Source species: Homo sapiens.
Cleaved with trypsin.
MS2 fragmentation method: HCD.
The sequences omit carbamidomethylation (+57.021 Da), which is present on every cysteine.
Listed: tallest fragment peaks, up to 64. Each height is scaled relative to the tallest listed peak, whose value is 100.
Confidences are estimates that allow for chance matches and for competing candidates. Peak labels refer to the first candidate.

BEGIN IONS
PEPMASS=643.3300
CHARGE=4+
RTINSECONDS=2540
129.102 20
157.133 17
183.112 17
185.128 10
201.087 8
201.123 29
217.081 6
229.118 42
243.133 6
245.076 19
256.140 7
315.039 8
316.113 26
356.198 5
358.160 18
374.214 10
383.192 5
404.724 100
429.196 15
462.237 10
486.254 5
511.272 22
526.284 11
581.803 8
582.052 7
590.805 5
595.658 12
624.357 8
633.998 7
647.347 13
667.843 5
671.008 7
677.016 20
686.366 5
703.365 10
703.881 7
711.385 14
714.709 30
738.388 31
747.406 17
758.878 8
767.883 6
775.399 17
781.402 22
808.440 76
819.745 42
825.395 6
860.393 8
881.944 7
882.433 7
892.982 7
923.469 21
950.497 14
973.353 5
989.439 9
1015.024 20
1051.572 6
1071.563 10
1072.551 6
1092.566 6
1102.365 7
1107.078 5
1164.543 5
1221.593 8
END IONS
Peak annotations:
157.133 internal-AL-CO
185.128 internal-AL
201.087 internal-EA
201.123 a2
217.081 internal-DE-CO
229.118 b2
243.133 internal-LE
245.076 internal-DE
256.140 y4++
316.113 internal-DEA
356.198 y6++
358.160 b3
374.214 y3
404.724 y7++
429.196 b4
462.237 y8++
486.254 internal-LEKD
511.272 y4
526.284 y9++
581.803 y10-H2O++
590.805 y10++
595.658 y15+++
624.357 y5
633.998 y16+++
647.347 y11++
677.016 y17+++
711.385 y6
714.709 y18+++
738.388 y19+++
747.406 y13++
781.402 y20+++
808.440 y7
819.745 y21+++
881.944 b15++
892.982 y15++
923.469 y8
950.497 y16++
1015.024 y17++
1071.563 y18++
1107.078 y19++
1164.543 b10
Top hit: LDEALEDYKSILEKDPSIHQAR (99%)
Mods: none | Molecular formula: C112H180N30O39 | Theoretical neutral mass: 2569.3024 Da | Error: -4.5 ppm | Matched intensity: 80% | Protein match: Tetratricopeptide repeat protein 1 (TTC1, Q99614) | Location: 205-226